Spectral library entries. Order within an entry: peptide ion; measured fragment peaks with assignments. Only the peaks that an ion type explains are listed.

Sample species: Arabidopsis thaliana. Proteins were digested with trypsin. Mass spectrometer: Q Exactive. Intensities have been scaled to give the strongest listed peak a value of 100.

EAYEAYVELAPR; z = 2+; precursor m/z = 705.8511
BEGIN PEAKS
456.29:17 [y4]
585.34:35 [y5]
684.41:45 [y6]
847.47:79 [y7]
918.51:100 [y8]
1047.55:62 [y9]
1210.62:36 [y10]
END PEAKS
Match confidence: 0.99